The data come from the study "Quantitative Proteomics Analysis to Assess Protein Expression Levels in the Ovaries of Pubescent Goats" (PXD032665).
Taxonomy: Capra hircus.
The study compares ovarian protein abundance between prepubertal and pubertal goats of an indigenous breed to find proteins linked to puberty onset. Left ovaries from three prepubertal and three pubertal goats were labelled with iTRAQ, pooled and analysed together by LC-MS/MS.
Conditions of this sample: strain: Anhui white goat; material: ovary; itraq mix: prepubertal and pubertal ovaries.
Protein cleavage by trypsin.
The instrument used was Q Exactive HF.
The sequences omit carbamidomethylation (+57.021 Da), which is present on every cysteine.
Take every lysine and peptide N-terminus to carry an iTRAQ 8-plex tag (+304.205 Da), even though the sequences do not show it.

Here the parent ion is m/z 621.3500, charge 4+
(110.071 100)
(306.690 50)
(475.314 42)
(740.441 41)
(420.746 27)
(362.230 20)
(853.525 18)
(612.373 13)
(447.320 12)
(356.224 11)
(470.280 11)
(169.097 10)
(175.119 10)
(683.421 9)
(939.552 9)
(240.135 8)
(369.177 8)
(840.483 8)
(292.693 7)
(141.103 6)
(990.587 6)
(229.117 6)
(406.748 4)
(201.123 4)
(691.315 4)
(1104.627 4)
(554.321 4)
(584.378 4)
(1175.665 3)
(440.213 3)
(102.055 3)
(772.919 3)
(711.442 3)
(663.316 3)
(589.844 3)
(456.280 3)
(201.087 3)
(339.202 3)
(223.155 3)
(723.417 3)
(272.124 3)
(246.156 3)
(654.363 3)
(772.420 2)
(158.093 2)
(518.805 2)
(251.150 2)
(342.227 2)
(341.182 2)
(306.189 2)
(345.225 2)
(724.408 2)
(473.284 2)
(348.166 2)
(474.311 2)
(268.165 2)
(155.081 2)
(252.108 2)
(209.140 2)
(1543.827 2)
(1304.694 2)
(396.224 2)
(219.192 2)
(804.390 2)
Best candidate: GIHVEVPAAEANHLGPLQVAR
Conf.: firm, 99%
Not ruled out: none in contention
Mods: only the fixed ones
Formula: C103[13C]7H180N33[15N]O31
Intensity explained: 93%
Backbone bonds with an ion: 19 of 20
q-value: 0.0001
Source protein: Electron transfer flavoprotein subunit beta (ETFB, A0A452EW92)
Location: 86-106
Taxon: Capra hircus
Residues the ladder does not order: P16-L17
Annotation: 102.055 -> imm(E); 110.071 -> imm(H); 141.103 -> int. PA-CO; 155.081 -> int. GP; 158.093 -> y1-NH3; 169.097 -> int. PA; 175.119 -> y1; 201.087 -> int. AE; 201.123 -> int. VE-CO; 223.155 -> int. IH-CO; 229.117 -> int. VE; 240.135 -> int. PAA; 246.156 -> y2; 251.150 -> int. IH; 252.108 -> int. NH; 268.165 -> int. VPA; 272.124 -> int. AAE; 306.690 -> b3 2+; 339.202 -> int. PLQ; 345.225 -> y3; 356.224 -> b4 2+; 362.230 -> b1; 369.177 -> int. PAAE; 396.224 -> int. GPLQ; 420.746 -> b5 2+; 440.213 -> int. PAAEA; 447.320 -> a2; 470.280 -> b6 2+; 473.284 -> y4; 475.314 -> b2; 518.805 -> b7 2+; 554.321 -> b8 2+; 584.378 -> a3; 589.844 -> b9 2+; 612.373 -> b3; 654.363 -> b10 2+; 683.421 -> y6; 711.442 -> b4; 723.417 -> y7-NH3; 740.441 -> y7; 772.420 -> y15 2+; 772.919 -> y15 2+ M+1; 840.483 -> b5; 853.525 -> y8; 939.552 -> b6; 990.587 -> y9; 1104.627 -> y10; 1175.665 -> y11; 1304.694 -> y12; 1543.827 -> y15